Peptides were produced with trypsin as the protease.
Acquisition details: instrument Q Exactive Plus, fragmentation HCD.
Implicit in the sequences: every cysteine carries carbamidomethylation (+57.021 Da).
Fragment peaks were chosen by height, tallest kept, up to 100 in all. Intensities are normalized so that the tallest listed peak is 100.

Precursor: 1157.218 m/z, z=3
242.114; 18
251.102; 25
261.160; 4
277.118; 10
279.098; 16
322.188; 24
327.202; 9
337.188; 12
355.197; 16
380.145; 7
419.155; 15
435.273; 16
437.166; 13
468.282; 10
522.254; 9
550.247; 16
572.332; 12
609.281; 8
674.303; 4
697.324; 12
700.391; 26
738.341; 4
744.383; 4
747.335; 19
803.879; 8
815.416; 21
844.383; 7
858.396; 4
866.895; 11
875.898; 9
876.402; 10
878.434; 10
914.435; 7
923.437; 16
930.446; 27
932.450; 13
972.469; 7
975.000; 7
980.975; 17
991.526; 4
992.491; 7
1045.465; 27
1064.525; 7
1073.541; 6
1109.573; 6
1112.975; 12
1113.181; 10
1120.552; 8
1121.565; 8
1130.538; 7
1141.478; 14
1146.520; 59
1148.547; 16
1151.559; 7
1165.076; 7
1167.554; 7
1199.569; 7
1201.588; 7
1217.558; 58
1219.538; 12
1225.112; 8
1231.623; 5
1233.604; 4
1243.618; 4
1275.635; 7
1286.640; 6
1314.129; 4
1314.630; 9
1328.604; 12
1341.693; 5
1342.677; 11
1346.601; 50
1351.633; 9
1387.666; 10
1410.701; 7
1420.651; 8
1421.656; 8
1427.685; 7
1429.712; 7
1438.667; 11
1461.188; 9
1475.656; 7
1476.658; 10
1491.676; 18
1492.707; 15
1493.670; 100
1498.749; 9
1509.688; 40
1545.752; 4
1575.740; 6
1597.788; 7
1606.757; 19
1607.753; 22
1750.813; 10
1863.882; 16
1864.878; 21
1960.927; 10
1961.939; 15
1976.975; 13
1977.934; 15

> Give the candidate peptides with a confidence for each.
1) DYTGLFFCHPLSAPGSLIFEATDDDQHLFR [99%]

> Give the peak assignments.
1493.67: y12+, 1146.52: y9+, 1217.56: y10+, 1346.60: y11+, 1509.69: b13+, 1045.47: y8+, 930.45: y7+, 700.39: y5+, 251.10: a2+, 322.19: y2+, 1607.75: b14+ isotope, 815.42: y6+, 1864.88: b17+ isotope, 1606.76: b14+, 747.34: y12++, 242.11: PGS internal, 1491.68: b13-H2O+, 980.98: y17++, 435.27: y3+, 1863.88: b17+, 923.44: b17-H2O++, 279.10: b2+, 550.25: b5+, 355.20: PGSL internal, 1961.94: y17+ isotope, 419.16: b4-H2O+, 1141.48: b9+, 437.17: b4+, 1976.98: b18+, 932.45: b17++, 572.33: y4+, 697.32: b6+, 1328.60: y11-H2O+, 866.90: b16-H2O++, 1438.67: b12+, 1476.66: y12-NH3+, 876.40: b16++ isotope, 1960.93: y17+, 277.12: FE internal, 468.28: PGSLI internal, 1750.81: b16+, 1351.63: b11+, 522.25: a5+, 875.90: b16++, 609.28: y10++, 1421.66: b12-H2O+ isotope, 803.88: b14++, 1225.11: y22-NH3++, 1420.65: b12-H2O+, 1165.08: y21++, 1475.66: y12-H2O+, 972.47: y17-NH3++, 844.38: b7+, 380.15: b3+, 261.16: LF internal, 738.34: y12-H2O++, 1545.75: y27++, 1233.60: y22++

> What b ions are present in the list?
b2, b3, b4, b5, b6, b7, b9, b11, b12, b13, b14, b16, b17 and b18.